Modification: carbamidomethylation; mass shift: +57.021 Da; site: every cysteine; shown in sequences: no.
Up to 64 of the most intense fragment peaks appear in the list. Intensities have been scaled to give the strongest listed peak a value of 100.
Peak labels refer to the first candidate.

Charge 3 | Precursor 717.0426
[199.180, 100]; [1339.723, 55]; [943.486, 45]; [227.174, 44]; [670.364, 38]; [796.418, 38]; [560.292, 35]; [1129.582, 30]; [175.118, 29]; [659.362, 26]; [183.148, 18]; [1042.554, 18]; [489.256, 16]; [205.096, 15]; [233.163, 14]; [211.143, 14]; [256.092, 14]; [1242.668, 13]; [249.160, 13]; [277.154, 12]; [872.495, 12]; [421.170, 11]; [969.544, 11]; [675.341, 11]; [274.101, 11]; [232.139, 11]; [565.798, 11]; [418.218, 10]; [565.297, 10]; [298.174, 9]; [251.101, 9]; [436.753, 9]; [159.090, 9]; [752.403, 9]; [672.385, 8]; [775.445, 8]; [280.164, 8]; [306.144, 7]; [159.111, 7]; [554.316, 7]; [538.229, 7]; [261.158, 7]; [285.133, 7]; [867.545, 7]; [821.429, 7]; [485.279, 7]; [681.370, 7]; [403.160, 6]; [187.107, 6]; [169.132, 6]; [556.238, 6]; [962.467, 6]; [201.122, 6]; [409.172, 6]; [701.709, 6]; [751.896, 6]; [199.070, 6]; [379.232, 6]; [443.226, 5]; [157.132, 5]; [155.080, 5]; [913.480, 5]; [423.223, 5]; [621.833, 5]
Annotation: Imm-W (159.09), internal SV-CO (159.11), y1 (175.12), internal PL-CO (183.15), internal SV (187.11), a2 (199.18), internal LS (201.12), internal FG (205.10), internal PL (211.14), b2 (227.17), y2 (232.14), internal LF-CO (233.16), internal GTD-H2O (256.09), internal LF (261.16), internal GTD (274.10), internal PLS-H2O (280.16), internal FH (285.13), internal PLS (298.17), internal FGT (306.14), y3 (418.22), internal FGTD (421.17), y4 (489.26), y5 (560.29), y10^2 (565.30), y10^2+i (565.80), y11^2 (621.83), y6 (659.36), y12^2 (670.36), internal PLSVFH (681.37), y13^2 (751.90), y13^2+i (752.40), y7 (796.42), y8 (943.49), y9 (1042.55), y10 (1129.58), y11 (1242.67), y12 (1339.72)
Candidate peptides:
1. LLFGTDYPLSVFHVAAWGR (0.99)
Chemical formula: C104H149N25O25 | Calculated mass: 2148.1156 Da | Share of listed intensity explained: 78% | Cleavages seen: 14 of 18 | Protein match: Putative Amidohydrolase (NITMOv2_1071, A0A0K2GA91) | Organism: Nitrospira moscoviensis

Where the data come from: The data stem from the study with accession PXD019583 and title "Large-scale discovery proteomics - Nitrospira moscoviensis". The sample is from Nitrospira moscoviensis. Experimental condition: run type: fraction series; strain: M-1; genome: NZ_CP011801.1; material: cells; medium: NOB mineral salts medium with nitrite; setting: membrane bioreactor, steady state; extract: soluble protein fraction, high pH reversed-phase fractionated; fraction: high pH fraction 8. Cleaved with trypsin. Source instrument: Q Exactive.